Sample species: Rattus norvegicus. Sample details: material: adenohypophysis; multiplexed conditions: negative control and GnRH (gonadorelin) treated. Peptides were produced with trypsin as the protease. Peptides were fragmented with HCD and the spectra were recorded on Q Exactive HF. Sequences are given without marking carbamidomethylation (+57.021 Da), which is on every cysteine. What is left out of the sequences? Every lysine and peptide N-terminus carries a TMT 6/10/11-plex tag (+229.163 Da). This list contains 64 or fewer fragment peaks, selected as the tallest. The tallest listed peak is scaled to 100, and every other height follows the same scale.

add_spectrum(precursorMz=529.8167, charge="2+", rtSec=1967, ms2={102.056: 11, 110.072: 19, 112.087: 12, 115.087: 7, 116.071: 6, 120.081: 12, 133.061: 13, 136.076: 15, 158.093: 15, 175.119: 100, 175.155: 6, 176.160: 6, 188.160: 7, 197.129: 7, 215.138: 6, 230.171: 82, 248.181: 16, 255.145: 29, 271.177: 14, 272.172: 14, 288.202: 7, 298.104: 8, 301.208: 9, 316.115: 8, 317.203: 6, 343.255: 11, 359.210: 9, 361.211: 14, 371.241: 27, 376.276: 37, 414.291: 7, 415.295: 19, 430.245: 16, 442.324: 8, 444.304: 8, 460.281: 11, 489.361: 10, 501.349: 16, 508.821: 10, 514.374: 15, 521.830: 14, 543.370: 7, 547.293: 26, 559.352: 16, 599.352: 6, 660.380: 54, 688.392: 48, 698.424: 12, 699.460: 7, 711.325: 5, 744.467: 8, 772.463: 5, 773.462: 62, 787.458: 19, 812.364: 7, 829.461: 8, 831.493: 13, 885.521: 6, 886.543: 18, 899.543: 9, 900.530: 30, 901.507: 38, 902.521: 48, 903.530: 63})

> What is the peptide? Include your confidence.
MVVEVPR
Certainty: 99%

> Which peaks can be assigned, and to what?
  175.119 y1
  230.171 whole tag
  688.392 b4
  255.145 y2-NH3
  371.241 y3
  787.458 b5
  559.352 b3
  158.093 y1-NH3
  361.211 b1
  272.172 y2
  112.087 imm. R-NH3
  698.424 y6
  460.281 b2
  102.056 imm. E
  599.352 y5

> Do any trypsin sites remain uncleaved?
No.

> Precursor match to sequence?
Calculated m/z: 529.8151; error: +3.0 ppm.

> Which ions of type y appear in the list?
y1, y2, y3, y5 and y6.